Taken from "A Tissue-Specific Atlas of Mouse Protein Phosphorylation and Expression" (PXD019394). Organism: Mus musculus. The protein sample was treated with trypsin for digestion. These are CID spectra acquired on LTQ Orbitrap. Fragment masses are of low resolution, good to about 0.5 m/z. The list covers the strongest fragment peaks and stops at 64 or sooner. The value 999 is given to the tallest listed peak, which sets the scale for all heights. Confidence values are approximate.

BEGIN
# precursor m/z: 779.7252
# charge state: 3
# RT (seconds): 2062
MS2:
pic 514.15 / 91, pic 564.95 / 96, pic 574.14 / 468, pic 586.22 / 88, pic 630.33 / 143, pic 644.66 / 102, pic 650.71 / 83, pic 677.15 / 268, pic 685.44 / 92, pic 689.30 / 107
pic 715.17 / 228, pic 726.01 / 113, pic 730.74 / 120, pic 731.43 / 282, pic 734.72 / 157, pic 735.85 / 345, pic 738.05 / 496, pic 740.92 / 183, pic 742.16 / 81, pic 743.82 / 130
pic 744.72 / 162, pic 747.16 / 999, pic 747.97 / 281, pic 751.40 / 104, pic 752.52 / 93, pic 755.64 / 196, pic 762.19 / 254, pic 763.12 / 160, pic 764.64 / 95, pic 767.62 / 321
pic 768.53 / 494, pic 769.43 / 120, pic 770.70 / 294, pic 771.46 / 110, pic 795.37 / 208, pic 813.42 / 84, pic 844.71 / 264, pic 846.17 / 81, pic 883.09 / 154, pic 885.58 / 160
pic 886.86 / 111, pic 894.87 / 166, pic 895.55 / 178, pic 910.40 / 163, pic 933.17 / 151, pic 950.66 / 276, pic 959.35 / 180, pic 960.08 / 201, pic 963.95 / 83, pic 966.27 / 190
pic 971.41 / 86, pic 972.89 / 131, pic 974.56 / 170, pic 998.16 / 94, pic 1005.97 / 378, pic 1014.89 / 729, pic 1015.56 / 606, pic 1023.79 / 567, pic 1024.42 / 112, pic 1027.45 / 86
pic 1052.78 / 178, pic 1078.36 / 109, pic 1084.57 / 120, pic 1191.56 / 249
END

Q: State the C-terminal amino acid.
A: K = lysine.

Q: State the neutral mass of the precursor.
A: Take the m/z, subtract 1.00728, multiply what remains by 3, and you get 2336.154 Da.

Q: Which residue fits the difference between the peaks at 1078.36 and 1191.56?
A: The step is 113.20; leucine or isoleucine (L/I) has residue mass 113.08 and matches it.

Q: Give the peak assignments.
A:
y10 2+	574.14
y11 2+ +L	630.33
y13 2+ +SQ	738.05
y15 2+ +NV	844.71
y16 2+ +T	894.87
y18 2+ +QE	1023.79
b9	1078.36
b10 +L	1191.56
b13 2+ +PGR	751.40
b18 2+	1052.78
y8-H2O or y18-H3PO4 2+	974.56
precursor-H3PO4 3+	747.16

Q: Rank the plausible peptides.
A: {"YQQETNVSQLPGRPKS[+79.9663]PLSK": "90%", "YQQETNVSQLPGRPKSPLS[+79.9663]K": "5%"}
The doubt is over which residue is modified.

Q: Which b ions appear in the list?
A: b9, b10, b13 and b18.

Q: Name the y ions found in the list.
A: y10, y11, y13, y15, y16 and y18.

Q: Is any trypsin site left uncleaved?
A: Yes: after K15 (1 in all).